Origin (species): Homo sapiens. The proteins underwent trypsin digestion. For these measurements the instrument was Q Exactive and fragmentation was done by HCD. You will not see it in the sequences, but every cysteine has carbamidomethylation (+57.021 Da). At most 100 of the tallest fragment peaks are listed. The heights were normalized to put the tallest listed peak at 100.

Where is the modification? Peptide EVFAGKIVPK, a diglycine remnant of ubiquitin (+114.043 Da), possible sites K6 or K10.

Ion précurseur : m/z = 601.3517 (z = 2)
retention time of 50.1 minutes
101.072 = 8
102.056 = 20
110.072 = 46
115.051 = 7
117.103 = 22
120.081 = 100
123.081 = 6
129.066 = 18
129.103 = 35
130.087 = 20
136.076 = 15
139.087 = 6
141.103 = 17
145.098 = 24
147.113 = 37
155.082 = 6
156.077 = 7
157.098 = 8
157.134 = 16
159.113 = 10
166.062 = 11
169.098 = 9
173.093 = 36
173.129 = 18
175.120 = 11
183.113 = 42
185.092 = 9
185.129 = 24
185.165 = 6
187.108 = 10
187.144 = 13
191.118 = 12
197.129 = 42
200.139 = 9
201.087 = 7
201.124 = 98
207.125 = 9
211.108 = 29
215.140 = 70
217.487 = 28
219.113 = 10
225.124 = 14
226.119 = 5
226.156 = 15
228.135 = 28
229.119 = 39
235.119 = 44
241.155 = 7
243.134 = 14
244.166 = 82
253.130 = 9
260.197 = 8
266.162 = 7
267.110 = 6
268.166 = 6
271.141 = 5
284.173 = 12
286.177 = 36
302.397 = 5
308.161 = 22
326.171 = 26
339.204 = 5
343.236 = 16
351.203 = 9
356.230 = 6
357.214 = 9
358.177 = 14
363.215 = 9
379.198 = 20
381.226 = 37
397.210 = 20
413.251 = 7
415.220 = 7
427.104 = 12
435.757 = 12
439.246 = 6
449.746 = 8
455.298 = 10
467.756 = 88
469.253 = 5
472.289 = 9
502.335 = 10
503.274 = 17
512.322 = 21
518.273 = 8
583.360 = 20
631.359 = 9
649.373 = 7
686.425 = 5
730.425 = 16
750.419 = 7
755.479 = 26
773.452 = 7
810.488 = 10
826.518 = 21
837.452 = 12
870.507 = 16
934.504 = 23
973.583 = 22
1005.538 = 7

Placement on K6 fits y(1) at 147.113, y(2) at 244.166 and y(3) at 343.236; placement on K10 does not. The modification sits at K6, so the peptide is EVFAGK(+114.04)IVPK.

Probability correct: 0.99
What each peak is: 120.081 immonium F, 201.124 a(2), 244.166 y(2), 229.119 b(2), 147.113 y(1), 129.103 y(1)-H2O, 211.108 b(2)-H2O, 755.479 y(6), 973.583 y(8), 826.518 y(7), 512.322 int(GK(+114.04)IV), 130.087 y(1)-NH3, 102.056 a(1), 343.236 y(3), 226.156 y(2)-H2O, 358.177 b(3)-H2O, 455.298 int(K(+114.04)IV), 518.273 int(FAGK(+114.04)), 413.251 int(GK(+114.04)I)